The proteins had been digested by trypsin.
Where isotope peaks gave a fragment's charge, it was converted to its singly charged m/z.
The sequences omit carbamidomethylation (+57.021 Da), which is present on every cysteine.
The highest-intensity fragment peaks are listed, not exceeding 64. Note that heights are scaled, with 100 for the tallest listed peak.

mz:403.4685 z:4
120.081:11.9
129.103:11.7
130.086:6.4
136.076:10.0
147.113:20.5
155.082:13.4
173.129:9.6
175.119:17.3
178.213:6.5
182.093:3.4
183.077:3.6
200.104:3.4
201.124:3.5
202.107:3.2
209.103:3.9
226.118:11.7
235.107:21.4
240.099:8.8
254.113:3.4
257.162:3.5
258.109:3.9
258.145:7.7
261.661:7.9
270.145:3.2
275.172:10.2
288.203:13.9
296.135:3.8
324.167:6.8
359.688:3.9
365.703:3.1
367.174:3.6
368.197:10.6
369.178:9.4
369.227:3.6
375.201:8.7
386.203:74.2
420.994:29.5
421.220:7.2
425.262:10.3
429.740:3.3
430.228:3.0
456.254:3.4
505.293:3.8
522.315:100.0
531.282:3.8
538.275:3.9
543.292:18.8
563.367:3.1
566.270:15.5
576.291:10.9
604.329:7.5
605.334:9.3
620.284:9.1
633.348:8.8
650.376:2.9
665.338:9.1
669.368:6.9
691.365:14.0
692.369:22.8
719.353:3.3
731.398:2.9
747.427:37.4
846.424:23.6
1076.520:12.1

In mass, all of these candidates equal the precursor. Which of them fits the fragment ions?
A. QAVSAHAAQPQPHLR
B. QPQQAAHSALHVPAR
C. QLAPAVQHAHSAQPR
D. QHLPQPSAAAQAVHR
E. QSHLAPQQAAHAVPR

Best fit: A

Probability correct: 0.99
Identified fragments:
175.12	y1
182.09	b2-H2O
183.08	b2-NH3
200.10	b2
209.10	int AH
226.12	int QP
258.15	int AVS
261.66	y4(2+)
288.20	y2
296.14	int SAH
324.17	b7-H2O(2+)
359.69	b8-H2O(2+)
365.70	y6-NH3(2+)
367.17	int SAHA
368.20	b4-H2O
369.18	b4-NH3
386.20	b4
425.26	y3
505.29	y4-NH3
522.32	y4
576.29	b6-H2O
633.35	y5-NH3
650.38	y5
665.34	b7
719.35	b8-NH3
747.43	y6
846.42	b9-H2O